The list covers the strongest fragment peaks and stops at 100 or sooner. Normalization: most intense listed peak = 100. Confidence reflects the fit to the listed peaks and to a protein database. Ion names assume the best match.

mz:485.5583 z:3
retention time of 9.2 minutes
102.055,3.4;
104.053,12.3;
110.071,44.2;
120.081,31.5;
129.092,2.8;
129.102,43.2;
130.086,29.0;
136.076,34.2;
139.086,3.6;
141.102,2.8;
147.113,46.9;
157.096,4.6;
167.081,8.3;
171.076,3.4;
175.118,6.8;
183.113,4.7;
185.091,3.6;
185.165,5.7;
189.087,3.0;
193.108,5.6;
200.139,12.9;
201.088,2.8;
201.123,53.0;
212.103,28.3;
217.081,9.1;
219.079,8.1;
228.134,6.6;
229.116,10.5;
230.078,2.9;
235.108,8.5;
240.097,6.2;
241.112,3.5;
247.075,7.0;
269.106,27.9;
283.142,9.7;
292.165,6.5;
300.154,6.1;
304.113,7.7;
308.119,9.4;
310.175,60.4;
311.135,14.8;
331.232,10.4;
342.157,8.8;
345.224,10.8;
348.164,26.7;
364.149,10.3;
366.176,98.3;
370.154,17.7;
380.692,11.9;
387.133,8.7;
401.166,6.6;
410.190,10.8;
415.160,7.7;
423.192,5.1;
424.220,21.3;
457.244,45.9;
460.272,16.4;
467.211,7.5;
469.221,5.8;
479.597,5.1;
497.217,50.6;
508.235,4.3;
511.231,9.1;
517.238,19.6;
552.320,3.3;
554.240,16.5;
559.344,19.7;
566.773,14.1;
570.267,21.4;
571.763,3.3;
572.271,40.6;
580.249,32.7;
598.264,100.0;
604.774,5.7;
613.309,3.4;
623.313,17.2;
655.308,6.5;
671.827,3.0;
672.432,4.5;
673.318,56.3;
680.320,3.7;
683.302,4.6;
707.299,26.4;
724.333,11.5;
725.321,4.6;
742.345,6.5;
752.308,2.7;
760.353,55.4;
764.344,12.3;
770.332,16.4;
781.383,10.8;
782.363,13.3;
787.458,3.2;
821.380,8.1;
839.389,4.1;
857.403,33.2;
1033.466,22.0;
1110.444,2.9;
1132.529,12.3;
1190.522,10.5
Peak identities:
- 147.113: y1
- 310.175: y2
- 457.244: y3
- 572.271: y4
- 673.318: y5
- 760.353: y6
- 857.403: y7
- 229.116: b2
- 366.176: b3
- 497.217: b4
- 598.264: b5
- 348.164: b6²⁺
- 129.102: y1-H2O
- 130.086: y1-NH3
- 292.165: y2-H2O
- 655.308: y5-H2O
- 742.345: y6-H2O
- 839.389: y7-H2O
- 604.774: y10-H2O²⁺
- 580.249: b5-H2O
- 764.344: b7-H2O
- 201.123: a2
- 469.221: a4
- 570.267: a5
- 157.096: internal PS-CO
- 167.081: internal PS-H2O
- 171.076: internal ST-H2O
- 185.091: internal PS
- 189.087: internal ST
- 217.081: internal TD
- 241.112: internal HM-CO
- 269.106: internal HM
- 304.113: internal STD
- 364.149: internal TDF
- 370.154: internal HMT
- 401.166: internal PSTD
- 104.053: M immonium
- 110.071: H immonium
- 120.081: F immonium
- 136.076: Y immonium
Rank 1: DIHMTPSTDFYK - secure, 99%
Formula: C65H95N15O21S
Precursor mass error: -1.2 ppm
Cleavages seen: 10 of 11

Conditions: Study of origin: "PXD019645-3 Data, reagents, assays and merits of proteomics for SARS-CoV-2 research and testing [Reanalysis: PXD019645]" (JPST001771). Recorded for this sample: material: cells. The proteins had been digested by trypsin. The peptides were measured on Orbitrap Fusion Lumos.